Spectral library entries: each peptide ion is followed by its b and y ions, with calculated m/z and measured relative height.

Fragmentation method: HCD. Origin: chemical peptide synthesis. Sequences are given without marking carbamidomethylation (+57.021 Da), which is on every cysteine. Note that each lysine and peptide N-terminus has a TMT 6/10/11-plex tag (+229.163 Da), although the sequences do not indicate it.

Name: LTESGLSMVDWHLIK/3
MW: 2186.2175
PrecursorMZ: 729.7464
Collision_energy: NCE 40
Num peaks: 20
343.254 29 b1
370.255 13 y4++
376.276 94 y1
444.302 10 b2
463.295 1 y5++
489.360 100 y2
573.345 20 b3
602.444 80 y3
660.377 15 b4
717.398 44 b5
739.503 21 y4
830.482 30 b6
917.514 42 b7
925.582 7 y5
1040.609 5 y6
1048.555 15 b8
1139.677 1 y7
1147.623 6 b9
1262.650 35 b10
1448.729 3 b11

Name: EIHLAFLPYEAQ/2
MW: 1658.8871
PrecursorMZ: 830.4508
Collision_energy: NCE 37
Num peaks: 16
147.076 39 y1
218.114 21 y2
347.156 4 y3
359.213 23 b1
470.776 91 b6++
472.297 45 b2
510.219 2 y4
527.318 20 b7++
575.845 5 b8++
607.272 25 y5
609.356 96 b3
720.356 2 y6
722.440 66 b4
793.477 100 b5
940.545 86 b6
1053.629 34 b7

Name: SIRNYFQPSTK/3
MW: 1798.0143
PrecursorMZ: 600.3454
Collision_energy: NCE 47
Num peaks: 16
293.697 36 b3++
317.202 49 b1
350.719 22 b4++
376.276 100 y1
430.286 39 b2
432.250 18 b5++
477.323 55 y2
505.785 16 b6++
564.355 75 y3
569.814 12 b7++
586.387 10 b3
661.408 98 y4
700.430 12 b4
863.494 9 b5
1010.562 12 b6
1138.621 9 b7

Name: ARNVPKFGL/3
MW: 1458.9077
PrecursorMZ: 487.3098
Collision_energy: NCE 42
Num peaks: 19
132.102 25 y1
189.123 33 y2
229.158 100 b2++
286.179 87 b3++
301.207 31 b1
335.714 17 b4++
336.192 10 y3
384.240 15 b5++
395.755 6 y5++
457.308 15 b2
562.869 8 b6++
571.351 21 b3
580.361 13 y8++
670.420 15 b4
693.450 31 y4
767.473 25 b5
790.502 85 y5
889.571 6 y6
1003.614 4 y7

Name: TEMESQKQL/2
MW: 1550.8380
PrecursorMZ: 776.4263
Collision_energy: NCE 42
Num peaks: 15
132.102 1 y1
331.218 49 b1
460.260 100 b2
591.301 43 b3
617.418 38 y3
646.850 19 b7++
710.879 12 b8++
720.344 66 b4
745.477 13 y4
807.376 35 b5
832.509 27 y5
935.434 29 b6
961.552 13 y6
1092.592 10 y7
1221.635 10 y8

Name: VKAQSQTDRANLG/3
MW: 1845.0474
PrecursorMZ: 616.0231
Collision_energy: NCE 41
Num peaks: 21
189.123 15 y2
329.239 49 b1
343.752 39 b2++
379.270 29 b3++
443.300 75 b4++
486.816 31 b5++
530.305 100 y5
550.845 54 b6++
601.369 25 b7++
645.331 12 y6
658.882 74 b8++
686.497 5 b2
746.379 23 y7
759.415 49 y12++
772.451 5 b10++
829.473 10 b11++
874.438 15 y8
885.592 4 b4
961.470 36 y9
1089.528 10 y10
1160.565 30 y11

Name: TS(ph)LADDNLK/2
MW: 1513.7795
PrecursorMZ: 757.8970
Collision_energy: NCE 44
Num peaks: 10
331.218 47 b1
376.276 100 y1
489.360 36 y2
498.216 3 b2
603.403 47 y3
611.300 3 b3
718.430 30 y4
833.457 11 y5
904.494 8 y6
1017.578 4 y7

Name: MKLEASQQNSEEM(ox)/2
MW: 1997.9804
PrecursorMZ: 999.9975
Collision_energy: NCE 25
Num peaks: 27
166.053 5 y1
295.096 8 y2
361.211 3 b1
424.138 2 y3
511.170 5 y4
559.836 1 b6++
623.865 3 b7++
625.213 5 y5
687.894 13 b8++
718.469 5 b2
744.916 23 b9++
753.272 4 y6
788.432 23 b10++
831.553 4 b3
852.953 57 b11++
881.331 2 y7
917.474 100 b12++
960.595 11 b4
1031.632 10 b5
1039.400 3 y9
1118.664 6 b6
1168.442 1 y10
1246.723 9 b7
1374.781 9 b8
1488.824 7 b9
1575.856 3 b10
1704.899 4 b11

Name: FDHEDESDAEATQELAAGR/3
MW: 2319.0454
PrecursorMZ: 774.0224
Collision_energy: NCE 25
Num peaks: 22
232.140 7 y2
303.178 14 y3
374.215 21 y4
437.201 21 b5++
487.299 21 y5
501.722 29 b6++
545.238 21 b7++
602.751 100 b8++
616.341 29 y6
638.270 64 b9++
702.791 79 b10++
738.310 50 b11++
744.400 29 y7
788.834 7 b12++
845.448 50 y8
852.863 7 b13++
916.485 50 y9
917.384 14 b14++
1045.527 29 y10
1116.564 14 y11
1231.591 7 y12
1318.623 7 y13

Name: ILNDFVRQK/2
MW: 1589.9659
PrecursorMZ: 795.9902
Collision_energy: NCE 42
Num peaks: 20
343.254 100 b1
376.276 46 y1
453.790 27 y5++
456.338 31 b2
504.334 41 y2
511.303 3 y6++
544.327 4 b7++
570.381 18 b3
608.356 3 b8++
624.867 3 y8++
660.435 8 y3
685.408 82 b4
759.504 6 y4
832.477 28 b5
906.572 57 y5
931.545 15 b6
1021.599 5 y6
1087.646 6 b7
1135.642 11 y7
1248.726 24 y8